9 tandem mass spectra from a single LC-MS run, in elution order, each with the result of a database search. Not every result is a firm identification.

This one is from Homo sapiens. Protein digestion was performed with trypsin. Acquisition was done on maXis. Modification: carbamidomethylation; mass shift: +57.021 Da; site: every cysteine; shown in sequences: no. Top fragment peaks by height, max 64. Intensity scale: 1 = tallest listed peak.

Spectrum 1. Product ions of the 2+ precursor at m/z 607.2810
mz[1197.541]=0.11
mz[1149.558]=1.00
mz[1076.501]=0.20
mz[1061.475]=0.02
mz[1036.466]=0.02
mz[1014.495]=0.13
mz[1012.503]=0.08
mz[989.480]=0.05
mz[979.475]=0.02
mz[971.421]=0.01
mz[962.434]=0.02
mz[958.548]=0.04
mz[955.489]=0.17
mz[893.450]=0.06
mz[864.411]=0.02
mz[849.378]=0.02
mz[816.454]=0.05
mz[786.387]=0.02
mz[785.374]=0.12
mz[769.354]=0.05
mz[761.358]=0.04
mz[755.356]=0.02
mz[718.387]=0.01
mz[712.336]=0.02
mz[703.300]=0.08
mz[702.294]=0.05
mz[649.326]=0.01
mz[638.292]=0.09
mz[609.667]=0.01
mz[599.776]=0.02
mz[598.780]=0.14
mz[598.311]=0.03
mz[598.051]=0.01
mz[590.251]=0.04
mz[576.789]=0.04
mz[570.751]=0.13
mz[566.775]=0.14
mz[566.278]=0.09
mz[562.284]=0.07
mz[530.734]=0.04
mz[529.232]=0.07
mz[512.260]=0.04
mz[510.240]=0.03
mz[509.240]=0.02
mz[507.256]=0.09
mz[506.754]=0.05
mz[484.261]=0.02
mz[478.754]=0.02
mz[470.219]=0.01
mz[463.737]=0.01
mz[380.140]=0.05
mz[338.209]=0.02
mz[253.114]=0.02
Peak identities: 702.29: y5; 849.38: y6; 962.43: y7; 510.24: y8^2+; 1076.50: y9; 512.26: b5; 649.33: b6; 785.37: y6-CH4SO
Sequence: HGGLFHENM[Oxidation]R
Chance of being right: 90%
Elemental formula: C51H76N18O15S | Error: +1.3 ppm | Share of listed intensity explained: 13% | From protein: Complement factor H-related protein 3 (CFHR3, Q02985) | Location: 30-39

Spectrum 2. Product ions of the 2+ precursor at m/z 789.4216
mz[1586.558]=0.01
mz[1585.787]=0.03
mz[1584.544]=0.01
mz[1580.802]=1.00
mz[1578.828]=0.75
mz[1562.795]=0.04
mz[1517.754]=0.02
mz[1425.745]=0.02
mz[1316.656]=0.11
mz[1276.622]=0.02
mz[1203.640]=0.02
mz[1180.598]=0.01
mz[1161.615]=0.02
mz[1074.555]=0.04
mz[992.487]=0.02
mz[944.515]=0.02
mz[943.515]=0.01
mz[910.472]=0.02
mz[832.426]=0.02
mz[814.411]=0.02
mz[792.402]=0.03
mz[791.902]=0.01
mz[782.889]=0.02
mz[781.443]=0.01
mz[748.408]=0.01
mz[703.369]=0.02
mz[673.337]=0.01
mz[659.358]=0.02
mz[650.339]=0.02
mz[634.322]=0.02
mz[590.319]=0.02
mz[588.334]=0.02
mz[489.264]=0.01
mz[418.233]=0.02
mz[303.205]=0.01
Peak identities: no assignments
Sequence: no reliable match

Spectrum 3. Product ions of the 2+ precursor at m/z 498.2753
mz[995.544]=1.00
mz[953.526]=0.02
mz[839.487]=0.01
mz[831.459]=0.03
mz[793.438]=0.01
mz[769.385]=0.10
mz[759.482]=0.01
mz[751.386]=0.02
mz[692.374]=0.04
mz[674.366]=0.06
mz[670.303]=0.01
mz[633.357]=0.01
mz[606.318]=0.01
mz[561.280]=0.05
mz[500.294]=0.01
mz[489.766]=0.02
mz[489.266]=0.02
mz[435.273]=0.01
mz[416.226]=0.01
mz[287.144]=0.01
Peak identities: 435.27: y3; 692.37: y5; 561.28: b4; 674.37: b5; 831.46: y6-NH3; 416.23: y6-NH3^2+; 489.27: parent-H2O^2+; 489.77: parent-NH3^2+; 995.54: parent
Sequence: FRQELFR
Chance of being right: 60%

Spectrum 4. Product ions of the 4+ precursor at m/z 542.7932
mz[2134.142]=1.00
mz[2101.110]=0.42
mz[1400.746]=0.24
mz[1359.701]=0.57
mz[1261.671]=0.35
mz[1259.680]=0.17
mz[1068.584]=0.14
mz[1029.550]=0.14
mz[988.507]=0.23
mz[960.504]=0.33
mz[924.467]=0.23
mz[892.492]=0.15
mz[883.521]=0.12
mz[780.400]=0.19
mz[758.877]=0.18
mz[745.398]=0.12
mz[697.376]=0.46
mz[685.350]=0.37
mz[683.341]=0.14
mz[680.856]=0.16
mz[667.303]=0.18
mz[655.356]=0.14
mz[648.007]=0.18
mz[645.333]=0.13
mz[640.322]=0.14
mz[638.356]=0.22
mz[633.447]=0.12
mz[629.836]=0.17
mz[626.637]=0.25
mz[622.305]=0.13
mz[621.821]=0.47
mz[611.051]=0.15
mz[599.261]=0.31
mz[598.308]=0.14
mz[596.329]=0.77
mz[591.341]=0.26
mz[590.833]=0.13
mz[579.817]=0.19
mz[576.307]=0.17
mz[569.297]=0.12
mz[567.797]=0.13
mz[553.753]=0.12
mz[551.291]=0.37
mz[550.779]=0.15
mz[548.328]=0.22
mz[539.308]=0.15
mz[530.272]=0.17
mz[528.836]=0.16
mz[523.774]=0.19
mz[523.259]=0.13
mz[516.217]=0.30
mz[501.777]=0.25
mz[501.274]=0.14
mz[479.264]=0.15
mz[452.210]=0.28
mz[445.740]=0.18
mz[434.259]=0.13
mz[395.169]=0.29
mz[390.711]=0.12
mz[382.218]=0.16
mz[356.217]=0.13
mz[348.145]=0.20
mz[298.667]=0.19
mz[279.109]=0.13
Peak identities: 539.31: y4; 596.33: y5; 298.67: y5^2+; 697.38: y6; 590.83: y10^2+; 395.17: b4; 523.26: b5; 988.51: b9; 551.29: b10^2+; 960.50: a9
Sequence: AHADKQSHILWALTGHVQR
Chance of being right: 90%
Elemental formula: C96H150N32O26 | Error: +1.7 ppm | Share of listed intensity explained: 21% | From protein: Angiopoietin-like protein 8 (ANGPTL8, Q6UXH0) | Location: 154-172

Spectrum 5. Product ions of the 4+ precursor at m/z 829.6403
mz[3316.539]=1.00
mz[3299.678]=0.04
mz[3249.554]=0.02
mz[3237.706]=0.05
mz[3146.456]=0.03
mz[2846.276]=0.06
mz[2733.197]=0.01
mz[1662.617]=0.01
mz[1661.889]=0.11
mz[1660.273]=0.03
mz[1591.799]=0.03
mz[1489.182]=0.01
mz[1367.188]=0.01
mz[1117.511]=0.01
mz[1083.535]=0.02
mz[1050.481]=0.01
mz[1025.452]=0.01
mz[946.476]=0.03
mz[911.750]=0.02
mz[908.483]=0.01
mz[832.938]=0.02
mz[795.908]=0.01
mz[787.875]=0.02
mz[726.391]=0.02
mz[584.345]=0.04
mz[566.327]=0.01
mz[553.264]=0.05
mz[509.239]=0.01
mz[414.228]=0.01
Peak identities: no assignments
Sequence: unknown

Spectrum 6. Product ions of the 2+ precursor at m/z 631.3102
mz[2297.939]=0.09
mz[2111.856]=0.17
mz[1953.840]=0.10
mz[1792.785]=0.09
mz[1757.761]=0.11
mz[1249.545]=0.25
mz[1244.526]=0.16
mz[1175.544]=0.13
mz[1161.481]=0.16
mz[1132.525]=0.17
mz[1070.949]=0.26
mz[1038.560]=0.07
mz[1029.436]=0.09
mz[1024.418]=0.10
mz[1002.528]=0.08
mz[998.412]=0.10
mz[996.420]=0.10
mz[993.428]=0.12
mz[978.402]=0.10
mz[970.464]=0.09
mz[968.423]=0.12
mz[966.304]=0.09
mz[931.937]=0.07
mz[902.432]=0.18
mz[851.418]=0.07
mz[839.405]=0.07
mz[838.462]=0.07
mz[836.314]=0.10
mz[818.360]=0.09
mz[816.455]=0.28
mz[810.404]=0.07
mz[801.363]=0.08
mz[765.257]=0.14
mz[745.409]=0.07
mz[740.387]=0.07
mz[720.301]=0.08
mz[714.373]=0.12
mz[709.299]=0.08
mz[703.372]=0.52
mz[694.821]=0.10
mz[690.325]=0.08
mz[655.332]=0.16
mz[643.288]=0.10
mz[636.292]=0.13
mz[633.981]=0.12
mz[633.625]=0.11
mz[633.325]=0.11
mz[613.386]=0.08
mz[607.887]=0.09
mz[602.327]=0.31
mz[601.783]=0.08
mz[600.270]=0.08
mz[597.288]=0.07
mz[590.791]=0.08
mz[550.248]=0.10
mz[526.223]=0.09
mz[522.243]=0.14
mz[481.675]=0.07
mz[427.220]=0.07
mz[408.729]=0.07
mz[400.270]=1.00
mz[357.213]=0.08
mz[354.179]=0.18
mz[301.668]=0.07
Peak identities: no assignments
Sequence: no peptide assigned

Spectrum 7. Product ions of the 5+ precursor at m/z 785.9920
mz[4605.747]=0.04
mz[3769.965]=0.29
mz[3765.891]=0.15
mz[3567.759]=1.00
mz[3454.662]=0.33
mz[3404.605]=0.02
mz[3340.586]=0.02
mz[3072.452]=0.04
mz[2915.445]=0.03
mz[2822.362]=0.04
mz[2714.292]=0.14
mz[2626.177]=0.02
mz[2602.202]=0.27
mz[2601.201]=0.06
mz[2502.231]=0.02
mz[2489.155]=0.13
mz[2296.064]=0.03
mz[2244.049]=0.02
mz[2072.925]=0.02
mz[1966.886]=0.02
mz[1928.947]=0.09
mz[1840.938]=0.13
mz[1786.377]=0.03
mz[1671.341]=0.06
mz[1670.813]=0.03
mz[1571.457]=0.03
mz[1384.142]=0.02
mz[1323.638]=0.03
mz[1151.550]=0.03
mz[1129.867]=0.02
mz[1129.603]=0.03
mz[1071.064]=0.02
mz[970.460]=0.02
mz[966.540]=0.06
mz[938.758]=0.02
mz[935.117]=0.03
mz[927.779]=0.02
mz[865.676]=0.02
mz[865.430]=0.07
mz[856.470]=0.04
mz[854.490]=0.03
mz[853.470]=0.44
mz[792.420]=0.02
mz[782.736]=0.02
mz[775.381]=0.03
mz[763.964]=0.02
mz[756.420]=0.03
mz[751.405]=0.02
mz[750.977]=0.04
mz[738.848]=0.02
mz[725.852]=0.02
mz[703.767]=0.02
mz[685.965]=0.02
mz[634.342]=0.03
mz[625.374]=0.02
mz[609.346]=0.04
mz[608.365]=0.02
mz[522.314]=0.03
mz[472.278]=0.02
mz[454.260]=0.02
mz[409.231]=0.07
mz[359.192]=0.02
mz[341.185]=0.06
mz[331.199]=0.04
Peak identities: 409.23: y3; 522.31: y4; 609.35: y5; 756.42: y6; 853.47: y7; 966.54: y8; 1129.60: y9; 2822.36: y22; 3454.66: y27; 3567.76: y28; 1840.94: y29^2+; 359.19: b4; 472.28: b5; 3404.61: b28; 341.19: b4-H2O; 454.26: b5-H2O; 331.20: a4
Sequence: ASSIIDELFQDRFFTREPQDTYHYLPFSLPHR
Chance of being right: 90%
Elemental formula: C181H261N47O52 | Error: +0.3 ppm | Share of listed intensity explained: 52% | From protein: Clusterin (CLU, P10909) | Location: 183-214

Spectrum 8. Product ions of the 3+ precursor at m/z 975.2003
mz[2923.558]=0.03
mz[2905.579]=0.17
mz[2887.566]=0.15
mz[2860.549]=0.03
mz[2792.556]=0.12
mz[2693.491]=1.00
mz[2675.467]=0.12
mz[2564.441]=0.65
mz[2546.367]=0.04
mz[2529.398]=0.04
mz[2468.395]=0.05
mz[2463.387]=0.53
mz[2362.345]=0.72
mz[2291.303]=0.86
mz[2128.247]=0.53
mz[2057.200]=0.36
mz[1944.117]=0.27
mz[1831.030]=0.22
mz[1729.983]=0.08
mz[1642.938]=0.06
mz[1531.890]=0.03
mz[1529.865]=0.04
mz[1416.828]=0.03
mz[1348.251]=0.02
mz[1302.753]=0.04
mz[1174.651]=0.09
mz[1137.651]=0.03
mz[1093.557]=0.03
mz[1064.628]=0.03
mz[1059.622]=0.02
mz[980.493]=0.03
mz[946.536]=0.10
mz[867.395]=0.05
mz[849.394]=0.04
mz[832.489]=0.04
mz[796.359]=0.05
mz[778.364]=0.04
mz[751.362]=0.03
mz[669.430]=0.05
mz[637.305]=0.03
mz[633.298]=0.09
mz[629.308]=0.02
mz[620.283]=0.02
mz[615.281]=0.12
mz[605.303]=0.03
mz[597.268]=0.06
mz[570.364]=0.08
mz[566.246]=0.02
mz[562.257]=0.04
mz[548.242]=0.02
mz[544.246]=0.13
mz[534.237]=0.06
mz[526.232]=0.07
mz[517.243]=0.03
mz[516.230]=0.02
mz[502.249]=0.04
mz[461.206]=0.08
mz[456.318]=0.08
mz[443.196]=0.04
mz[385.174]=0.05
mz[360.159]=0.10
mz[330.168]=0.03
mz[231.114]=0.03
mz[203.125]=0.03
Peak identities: 456.32: y4; 570.36: y5; 669.43: y6; 832.49: y7; 946.54: y8; 1059.62: y9; 1174.65: y10; 1302.75: y11; 1529.87: y13; 1642.94: y14; 1729.98: y15; 1831.03: y16; 1944.12: y17; 2057.20: y18; 2128.25: y19; 1064.63: y19^2+; 2291.30: y20; 2362.35: y21; 2463.39: y22; 2564.44: y23; 2693.49: y24; 2792.56: y25; 231.11: b2; 360.16: b3; 461.21: b4; 562.26: b5; 633.30: b6; 796.36: b7; 867.40: b8; 980.49: b9; 1093.56: b10; 1137.65: y20-NH3^2+; 2675.47: y24-H2O; 443.20: b4-H2O; 544.25: b5-H2O; 615.28: b6-H2O; 849.39: b8-H2O; 203.13: a2; 330.17: int. VET
Sequence: MVETTAYALLTSLNLKDINYVNPVIK
Chance of being right: 99%
Elemental formula: C133H219N31O40S | Error: +0.5 ppm | Share of listed intensity explained: 86% | From protein: Complement C5 (C5, P01031) | Location: 1247-1272

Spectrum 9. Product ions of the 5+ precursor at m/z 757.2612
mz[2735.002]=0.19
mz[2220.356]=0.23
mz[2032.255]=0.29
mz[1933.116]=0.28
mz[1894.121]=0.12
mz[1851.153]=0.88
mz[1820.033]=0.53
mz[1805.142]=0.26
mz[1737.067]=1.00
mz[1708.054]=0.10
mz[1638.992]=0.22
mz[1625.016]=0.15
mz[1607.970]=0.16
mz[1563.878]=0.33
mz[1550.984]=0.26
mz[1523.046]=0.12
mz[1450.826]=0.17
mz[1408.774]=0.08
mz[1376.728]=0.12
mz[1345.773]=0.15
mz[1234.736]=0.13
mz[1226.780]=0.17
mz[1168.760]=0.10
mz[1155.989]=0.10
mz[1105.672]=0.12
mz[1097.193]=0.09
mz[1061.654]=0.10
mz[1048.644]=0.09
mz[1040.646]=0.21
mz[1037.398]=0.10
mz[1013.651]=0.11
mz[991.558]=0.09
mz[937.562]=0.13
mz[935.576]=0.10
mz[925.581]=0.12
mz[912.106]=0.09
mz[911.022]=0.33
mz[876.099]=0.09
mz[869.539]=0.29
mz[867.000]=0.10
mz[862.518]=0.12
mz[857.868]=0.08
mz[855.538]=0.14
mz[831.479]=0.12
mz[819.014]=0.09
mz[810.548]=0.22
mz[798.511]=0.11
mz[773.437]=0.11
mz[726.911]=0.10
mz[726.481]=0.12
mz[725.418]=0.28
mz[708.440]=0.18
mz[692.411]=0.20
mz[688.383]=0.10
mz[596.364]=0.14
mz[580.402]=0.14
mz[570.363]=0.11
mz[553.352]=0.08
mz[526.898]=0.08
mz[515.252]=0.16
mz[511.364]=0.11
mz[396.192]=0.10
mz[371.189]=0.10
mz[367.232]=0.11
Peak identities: 708.44: y6; 935.58: y8; 1048.64: y9; 1105.67: y10; 1234.74: y11; 725.42: y13^2+; 831.48: y15^2+; 867.00: y16^2+; 1820.03: y17; 1933.12: y18; 1040.65: b9; 1168.76: b10; 726.48: b13^2+; 1550.98: b14; 1737.07: b16; 925.58: b17^2+; 2220.36: b21; 1345.77: y12-NH3; 773.44: y14-NH3^2+; 2032.26: b19-H2O
Sequence: TEIKRILSVKGLLVGEILSAVLSQEGINILTHLPK
Chance of being right: 90%
Elemental formula: C172H301N45O49 | Error: +6.6 ppm | Share of listed intensity explained: 40% | From protein: Complement C5 (C5, P01031) | Location: 971-1005